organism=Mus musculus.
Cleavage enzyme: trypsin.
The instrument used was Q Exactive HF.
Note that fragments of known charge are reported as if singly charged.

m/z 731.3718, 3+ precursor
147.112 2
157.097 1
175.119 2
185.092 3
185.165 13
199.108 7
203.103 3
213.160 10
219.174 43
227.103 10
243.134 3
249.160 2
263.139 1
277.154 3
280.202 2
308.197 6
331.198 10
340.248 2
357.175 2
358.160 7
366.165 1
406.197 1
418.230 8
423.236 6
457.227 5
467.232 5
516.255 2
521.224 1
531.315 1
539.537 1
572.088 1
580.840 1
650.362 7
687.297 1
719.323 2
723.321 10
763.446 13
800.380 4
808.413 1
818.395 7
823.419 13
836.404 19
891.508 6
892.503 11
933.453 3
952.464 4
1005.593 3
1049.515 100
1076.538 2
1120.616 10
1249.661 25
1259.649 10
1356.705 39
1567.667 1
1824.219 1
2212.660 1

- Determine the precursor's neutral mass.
  2191.094 Da, which is the difference m/z − 1.00728 multiplied by 3.

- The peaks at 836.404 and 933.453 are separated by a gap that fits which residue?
  Difference 97.049, in line with proline (P) (residue mass 97.053).

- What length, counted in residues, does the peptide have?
  It has 19 residues.

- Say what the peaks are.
  147.11 → y1
331.20 → y3
418.23 → y4
531.32 → y5
823.42 → y7
952.46 → y8
1049.52 → y9
1259.65 → y11
1356.71 → y12
203.10 → b2
366.17 → b3
723.32 → b6
836.40 → b7
933.45 → b8
157.10 → y3-H2O++
516.26 → y9-H2O++
185.09 → b2-H2O
818.40 → b7-H2O
808.41 → a7
199.11 → internal PE-CO
227.10 → internal PE
243.13 → internal LE
249.16 → internal YL-CO
277.15 → internal YL
308.20 → internal LPP
358.16 → internal LED
406.20 → internal YLE
521.22 → internal YLED
719.32 → internal PEYELS

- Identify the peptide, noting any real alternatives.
  1. TTYLEDLPPLPEYELSPSK, 0.99